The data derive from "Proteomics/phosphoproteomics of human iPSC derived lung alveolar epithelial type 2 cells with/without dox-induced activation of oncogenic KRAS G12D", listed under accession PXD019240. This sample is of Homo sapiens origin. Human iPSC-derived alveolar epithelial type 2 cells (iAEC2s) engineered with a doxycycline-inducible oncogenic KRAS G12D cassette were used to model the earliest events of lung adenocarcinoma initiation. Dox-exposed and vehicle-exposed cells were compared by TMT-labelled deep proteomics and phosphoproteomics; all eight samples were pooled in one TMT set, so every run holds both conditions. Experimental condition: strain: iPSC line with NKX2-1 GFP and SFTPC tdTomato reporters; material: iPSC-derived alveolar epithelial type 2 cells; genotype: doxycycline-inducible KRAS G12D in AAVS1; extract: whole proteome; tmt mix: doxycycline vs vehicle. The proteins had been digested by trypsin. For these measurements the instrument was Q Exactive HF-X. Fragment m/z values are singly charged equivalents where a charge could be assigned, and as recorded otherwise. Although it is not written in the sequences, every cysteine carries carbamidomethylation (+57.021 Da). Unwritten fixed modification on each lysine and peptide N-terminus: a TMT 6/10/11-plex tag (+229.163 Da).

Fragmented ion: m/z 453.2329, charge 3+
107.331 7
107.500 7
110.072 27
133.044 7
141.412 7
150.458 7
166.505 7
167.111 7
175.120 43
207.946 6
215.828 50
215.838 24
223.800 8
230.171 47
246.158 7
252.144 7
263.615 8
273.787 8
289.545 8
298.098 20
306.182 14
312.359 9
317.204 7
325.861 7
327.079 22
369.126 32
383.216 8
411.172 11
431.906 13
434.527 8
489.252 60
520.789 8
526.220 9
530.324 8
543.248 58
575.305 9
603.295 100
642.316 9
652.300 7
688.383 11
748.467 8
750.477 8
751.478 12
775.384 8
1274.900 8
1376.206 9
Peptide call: SGDNLVCHAR
Probability correct: 99%
Modified residues: only the fixed ones
Molecular formula: C52[13C]4H93N18[15N]O18S
Calculated monoisotopic mass: 1356.6771 Da
Matched intensity: 54%
Backbone bonds with an ion: 8 of 9
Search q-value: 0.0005
Organism: Homo sapiens
Measured neutral mass: 1356.677 Da
Identified fragments:
603.30 → b4
489.25 → b3
543.25 → y4
230.17 → cleaved tag
175.12 → y1
110.07 → imm(H)
298.10 → internal-CH
526.22 → y4-NH3
642.32 → y5
575.31 → a4
383.22 → y3
263.62 → y4-NH3^2
246.16 → y2
133.04 → imm(C(cam))
317.20 → b1